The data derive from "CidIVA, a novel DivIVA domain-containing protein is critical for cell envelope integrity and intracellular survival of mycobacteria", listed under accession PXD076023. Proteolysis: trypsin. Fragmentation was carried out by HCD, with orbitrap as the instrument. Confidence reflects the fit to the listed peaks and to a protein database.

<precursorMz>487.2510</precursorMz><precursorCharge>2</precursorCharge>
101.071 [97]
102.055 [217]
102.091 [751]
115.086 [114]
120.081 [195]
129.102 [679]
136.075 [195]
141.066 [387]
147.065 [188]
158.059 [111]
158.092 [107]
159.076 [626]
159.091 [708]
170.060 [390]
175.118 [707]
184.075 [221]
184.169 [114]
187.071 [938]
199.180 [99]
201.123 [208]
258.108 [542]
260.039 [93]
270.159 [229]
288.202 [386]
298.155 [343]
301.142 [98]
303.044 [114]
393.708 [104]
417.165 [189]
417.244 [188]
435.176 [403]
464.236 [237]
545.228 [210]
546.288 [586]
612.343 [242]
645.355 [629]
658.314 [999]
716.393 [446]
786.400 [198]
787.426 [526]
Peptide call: GEAAVEEIR (near certain, 99%)
Modified residues: none
Formula: C40H68N12O16
Calculated mass: 972.4876 Da
Precursor error: -0.2 ppm
Matched intensity: 43%
Neutral mass: 972.487 Da
Fragment ions: 102.055 [immonium E]; 158.092 [y1-NH3]; 159.076 [a2]; 175.118 [y1]; 187.071 [b2]; 258.108 [b3]; 288.202 [y2]; 417.244 [y3]; 546.288 [y4]; 645.355 [y5]; 716.393 [y6]; 787.426 [y7]